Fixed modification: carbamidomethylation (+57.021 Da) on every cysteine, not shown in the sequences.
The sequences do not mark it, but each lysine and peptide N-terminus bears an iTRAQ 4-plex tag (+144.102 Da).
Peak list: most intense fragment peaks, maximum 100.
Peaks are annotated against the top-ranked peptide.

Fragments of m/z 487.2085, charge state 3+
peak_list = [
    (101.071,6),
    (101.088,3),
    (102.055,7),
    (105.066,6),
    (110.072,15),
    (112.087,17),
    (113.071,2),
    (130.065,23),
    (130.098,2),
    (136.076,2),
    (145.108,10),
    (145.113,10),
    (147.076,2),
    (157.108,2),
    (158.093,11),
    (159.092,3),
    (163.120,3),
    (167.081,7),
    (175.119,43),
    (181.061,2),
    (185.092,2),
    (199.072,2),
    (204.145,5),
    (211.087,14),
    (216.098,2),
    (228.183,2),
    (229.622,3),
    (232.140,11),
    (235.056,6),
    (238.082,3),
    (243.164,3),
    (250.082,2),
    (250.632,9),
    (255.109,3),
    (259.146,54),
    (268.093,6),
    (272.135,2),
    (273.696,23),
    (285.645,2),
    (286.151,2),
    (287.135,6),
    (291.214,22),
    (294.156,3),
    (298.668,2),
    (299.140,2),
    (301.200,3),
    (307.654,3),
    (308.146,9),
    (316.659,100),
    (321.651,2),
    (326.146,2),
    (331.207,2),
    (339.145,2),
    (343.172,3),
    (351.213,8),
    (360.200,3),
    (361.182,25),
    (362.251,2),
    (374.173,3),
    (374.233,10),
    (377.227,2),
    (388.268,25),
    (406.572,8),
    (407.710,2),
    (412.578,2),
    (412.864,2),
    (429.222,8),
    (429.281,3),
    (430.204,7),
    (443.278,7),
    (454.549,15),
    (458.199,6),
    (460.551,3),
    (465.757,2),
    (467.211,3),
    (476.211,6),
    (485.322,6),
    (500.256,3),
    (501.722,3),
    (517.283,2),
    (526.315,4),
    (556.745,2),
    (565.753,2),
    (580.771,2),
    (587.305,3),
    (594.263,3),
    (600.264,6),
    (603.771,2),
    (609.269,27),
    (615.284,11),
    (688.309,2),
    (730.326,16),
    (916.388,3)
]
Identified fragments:
* 175.119 = y(1) +R
* 361.182 = y(3) +GE
* 517.283 = y(4) +R
* 259.146 = y(4)++
* 316.659 = y(5)++ +D
* 374.173 = y(6)++ +D
* 467.211 = y(7)++ +W
* 232.140 = b(1) +S
* 360.200 = b(2) +Q
* 157.108 = y(1)-H2O
* 158.093 = y(1)-NH3
* 286.151 = y(2)-H2O
* 287.135 = y(2)-NH3
* 500.256 = y(4)-NH3
* 250.632 = y(4)-NH3++
* 615.284 = y(5)-NH3
* 307.654 = y(5)-H2O++
* 308.146 = y(5)-NH3++
* 916.388 = y(7)-NH3
* 501.722 = y(8)-H3PO4++
* 565.753 = y(9)-H3PO4++
* 343.172 = b(2)-NH3
* 429.222 = b(3)-H3PO4
* 730.326 = b(5)-H3PO4
* 594.263 = b(9)-H3PO4++
* 204.145 = a(1)
* 454.549 = precursor-H3PO4+++
* 272.135 = internal DR
* 458.199 = internal DRGE
* 101.071 = Q immonium
* 102.055 = E immonium
* 112.087 = R-NH3 immonium
* 159.092 = W immonium
* 145.108 = tag ion
Assignment: SQS(ph)WDDRGER (0.99)
Formula: C53[13C]3H87N19[15N]O24P | Mass error: +1.8 ppm | Explained intensity: 55% | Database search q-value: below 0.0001 | Protein match: GRB10-interacting GYF protein 1 (Gigyf1, Q99MR1) | Protein positions: 155-164 | Organism: Mus musculus | Precursor neutral mass: 1458.604 Da | Stretches of unproven order: G8-E9

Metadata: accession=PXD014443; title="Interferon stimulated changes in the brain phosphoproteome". organism=Mus musculus. Recorded for this sample: material: primary astrocytes; extract: singly phosphorylated peptides; fraction: 2. Protease: trypsin. What were the spectra measured on? Q Exactive.